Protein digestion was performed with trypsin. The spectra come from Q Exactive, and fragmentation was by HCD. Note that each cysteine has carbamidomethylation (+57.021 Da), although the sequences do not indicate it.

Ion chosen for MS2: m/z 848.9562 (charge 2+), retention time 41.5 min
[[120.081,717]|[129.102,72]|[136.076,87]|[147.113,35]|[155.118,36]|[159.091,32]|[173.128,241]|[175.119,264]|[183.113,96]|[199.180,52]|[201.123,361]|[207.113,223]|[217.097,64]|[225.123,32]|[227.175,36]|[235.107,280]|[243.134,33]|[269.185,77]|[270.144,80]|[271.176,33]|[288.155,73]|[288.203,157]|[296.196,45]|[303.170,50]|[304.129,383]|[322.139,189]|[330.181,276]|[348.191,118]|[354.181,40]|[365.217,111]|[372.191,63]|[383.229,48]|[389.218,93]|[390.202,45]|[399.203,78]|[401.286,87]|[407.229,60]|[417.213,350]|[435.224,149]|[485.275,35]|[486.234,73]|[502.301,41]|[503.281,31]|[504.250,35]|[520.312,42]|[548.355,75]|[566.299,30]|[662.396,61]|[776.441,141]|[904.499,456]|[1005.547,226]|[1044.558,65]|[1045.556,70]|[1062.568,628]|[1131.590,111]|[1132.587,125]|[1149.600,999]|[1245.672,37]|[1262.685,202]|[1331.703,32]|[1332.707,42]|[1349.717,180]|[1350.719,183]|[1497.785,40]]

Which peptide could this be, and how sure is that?
  ISFSLSGTGANNFILR: 99%

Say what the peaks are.
| m/z | ion |
|---|---|
| 120.081 | imm. F |
| 173.128 | a2 |
| 175.119 | y1 |
| 183.113 | b2-H2O |
| 199.180 | internal-IL-CO |
| 201.123 | b2 |
| 207.113 | internal-SF-CO |
| 217.097 | internal-SF-H2O |
| 227.175 | internal-IL |
| 235.107 | internal-SF |
| 270.144 | internal-SLS-H2O |
| 271.176 | y2-NH3 |
| 288.155 | internal-SLS |
| 288.203 | y2 |
| 304.129 | internal-SFS-H2O |
| 322.139 | internal-SFS |
| 330.181 | b3-H2O |
| 348.191 | b3 |
| 401.286 | y3 |
| 407.229 | a4 |
| 417.213 | b4-H2O |
| 435.224 | b4 |
| 503.281 | y9^2+ |
| 548.355 | y4 |
| 566.299 | y11-H2O^2+ |
| 662.396 | y5 |
| 776.441 | y6 |
| 904.499 | y8 |
| 1005.547 | y9 |
| 1044.558 | y10-H2O |
| 1045.556 | y10-H2O isotope |
| 1062.568 | y10 |
| 1131.590 | y11-H2O |
| 1132.587 | y11-H2O isotope |
| 1149.600 | y11 |
| 1262.685 | y12 |
| 1331.703 | y13-H2O |
| 1332.707 | y13-H2O isotope |
| 1349.717 | y13 |
| 1350.719 | y13 isotope |